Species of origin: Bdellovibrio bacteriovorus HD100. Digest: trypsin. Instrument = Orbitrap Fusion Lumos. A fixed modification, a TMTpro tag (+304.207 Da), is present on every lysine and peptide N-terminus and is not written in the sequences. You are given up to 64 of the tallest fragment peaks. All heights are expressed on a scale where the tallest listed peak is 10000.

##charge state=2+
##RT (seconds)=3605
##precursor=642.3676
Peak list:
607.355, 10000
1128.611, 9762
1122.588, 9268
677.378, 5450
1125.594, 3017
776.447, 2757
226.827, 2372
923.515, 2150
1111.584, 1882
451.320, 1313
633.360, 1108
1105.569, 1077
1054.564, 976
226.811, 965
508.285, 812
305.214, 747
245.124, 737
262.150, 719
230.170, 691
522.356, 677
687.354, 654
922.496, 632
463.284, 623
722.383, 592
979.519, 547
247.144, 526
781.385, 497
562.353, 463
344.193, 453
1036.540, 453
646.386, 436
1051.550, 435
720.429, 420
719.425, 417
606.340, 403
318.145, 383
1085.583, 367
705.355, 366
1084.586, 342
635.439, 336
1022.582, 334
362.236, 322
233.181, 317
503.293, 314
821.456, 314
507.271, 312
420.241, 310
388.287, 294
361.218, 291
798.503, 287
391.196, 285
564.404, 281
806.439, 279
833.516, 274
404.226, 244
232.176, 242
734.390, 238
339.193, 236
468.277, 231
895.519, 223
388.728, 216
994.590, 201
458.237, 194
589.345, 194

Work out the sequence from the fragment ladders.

Neutral mass 1282.721 Da (precursor m/z 642.3676, 2+).

y fragments, read from the C-terminus, starting with one water and one proton (19.018):
y2 262.150: +243.132 = maybe R + S; order not shown
y3 361.218: +99.068 = V
y4 508.285: +147.067 = F
y5 607.355: +99.070 = V
y6 722.383: +115.028 = D
y7 821.456: +99.073 = V
y8 922.496: +101.040 = T
Spacing between the final y ion and MH+: 361.23 = G with the terminal +304.21

b-ion ladder, read starting at the N-terminus, from a single proton (1.007):
b1 362.236: +361.229 = G with the terminal +304.21
b2 463.284: +101.048 = T
b3 562.353: +99.069 = V
b4 677.378: +115.025 = D
b5 776.447: +99.069 = V
b6 923.515: +147.068 = F
b7 1022.582: +99.067 = V
From the last b ion to the whole peptide (MH+, less water): 243.14 = maybe R + S; order not shown

Together the steps give GTVDVFV(243.132 Da), with each open stretch written as its mass.

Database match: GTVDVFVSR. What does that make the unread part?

SR accounts for the 243.132 gap (calc. 243.133).
Whole peptide: calculated 1282.721 Da, measured 1282.721.

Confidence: secure, 99%
Explained peaks: 245.124 [y2-NH3]; 262.150 [y2]; 305.214 [intact tag]; 344.193 [y3-NH3]; 361.218 [y3]; 362.236 [b1]; 463.284 [b2]; 508.285 [y4]; 562.353 [b3]; 589.345 [y5-H2O]; 607.355 [y5]; 633.360 [precursor-H2O 2+]; 677.378 [b4]; 705.355 [y6-NH3]; 722.383 [y6]; 776.447 [b5]; 821.456 [y7]; 895.519 [a6]; 922.496 [y8]; 923.515 [b6]; 994.590 [a7]; 1022.582 [b7]